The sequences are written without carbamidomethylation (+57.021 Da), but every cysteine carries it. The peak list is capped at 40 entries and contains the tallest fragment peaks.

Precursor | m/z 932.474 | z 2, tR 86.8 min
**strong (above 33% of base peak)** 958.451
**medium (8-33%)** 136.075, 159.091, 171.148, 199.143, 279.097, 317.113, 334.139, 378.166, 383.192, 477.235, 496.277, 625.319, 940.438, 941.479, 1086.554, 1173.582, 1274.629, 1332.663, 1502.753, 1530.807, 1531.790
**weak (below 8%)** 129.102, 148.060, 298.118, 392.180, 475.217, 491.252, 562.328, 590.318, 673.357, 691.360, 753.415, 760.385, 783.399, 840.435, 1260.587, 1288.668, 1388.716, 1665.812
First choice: VVYDITSKPPSTIEWE
Estimated confidence: near certain
Theoretical neutral mass: 1862.9302 Da
Share of listed intensity explained: 80%
Backbone bonds with an ion: 10 of 15
Protein: GMP synthase [glutamine-hydrolyzing] (guaA, P64296)
Taxon: Staphylococcus aureus
Precursor neutral mass: 1862.933 Da
Ions assigned:
958.451 → y8
1274.629 → y11
171.148 → a2
625.319 → int(PPSTIE)
159.091 → immonium W
199.143 → b2
477.235 → b4
1086.554 → y9
496.277 → int(PPSTI)
136.075 → immonium Y
334.139 → y2
1530.807 → b14
1502.753 → y13
1173.582 → y10
279.097 → int(YD)
378.166 → int(VYD)
383.192 → int(PPST)
940.438 → y8-H2O
491.252 → int(VYDI)
590.318 → b5
148.060 → y1
1665.812 → y14
392.180 → int(YDI)
691.360 → b6
673.357 → b6-H2O
562.328 → a5
1288.668 → b12
760.385 → b7-H2O

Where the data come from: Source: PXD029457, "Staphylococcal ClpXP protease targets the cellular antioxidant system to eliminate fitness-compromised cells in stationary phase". Material from Staphylococcus aureus was analysed. The sample was digested using trypsin. The peptides were measured on Orbitrap Fusion Lumos.